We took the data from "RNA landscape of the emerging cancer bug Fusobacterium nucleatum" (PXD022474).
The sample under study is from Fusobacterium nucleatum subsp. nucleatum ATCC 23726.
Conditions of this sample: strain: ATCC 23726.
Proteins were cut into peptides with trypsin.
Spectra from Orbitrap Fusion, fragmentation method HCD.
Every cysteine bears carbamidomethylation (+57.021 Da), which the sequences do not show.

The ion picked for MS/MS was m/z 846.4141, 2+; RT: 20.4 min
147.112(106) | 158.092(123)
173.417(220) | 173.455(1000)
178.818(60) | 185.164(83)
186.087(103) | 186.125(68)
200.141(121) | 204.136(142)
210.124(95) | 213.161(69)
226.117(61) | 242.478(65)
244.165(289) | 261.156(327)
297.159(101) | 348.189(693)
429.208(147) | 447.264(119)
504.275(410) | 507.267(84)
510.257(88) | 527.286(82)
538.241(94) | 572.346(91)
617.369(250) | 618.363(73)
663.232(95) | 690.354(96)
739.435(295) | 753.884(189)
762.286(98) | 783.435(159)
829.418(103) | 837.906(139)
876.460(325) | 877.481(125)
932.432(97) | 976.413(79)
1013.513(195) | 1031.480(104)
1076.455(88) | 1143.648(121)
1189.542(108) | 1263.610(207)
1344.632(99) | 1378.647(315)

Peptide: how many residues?
16 residues long.

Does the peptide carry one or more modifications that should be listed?
Yes. Mods: deamidation on N4.

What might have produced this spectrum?
NAKN(deam)SYHCVIGVSGGK
Conf.: 99%
Other contenders: none

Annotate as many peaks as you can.
y1 at 147.11, a2 at 158.09, int VI-CO at 185.16, b2 at 186.09, y2-H2O at 186.13, int AK at 200.14, y2 at 204.14, int VI at 213.16, y3 at 261.16, b3-NH3 at 297.16, y4 at 348.19, b4 at 429.21, y5 at 447.26, y6 at 504.28, y10 2+ at 507.27, b9 2+ at 538.24, y7 at 617.37, y14 2+ at 753.88, p-NH3 2+ at 837.91, y9 at 876.46, b8 at 976.41, y10 at 1013.51, y12 at 1263.61, b12 at 1344.63, y13 at 1378.65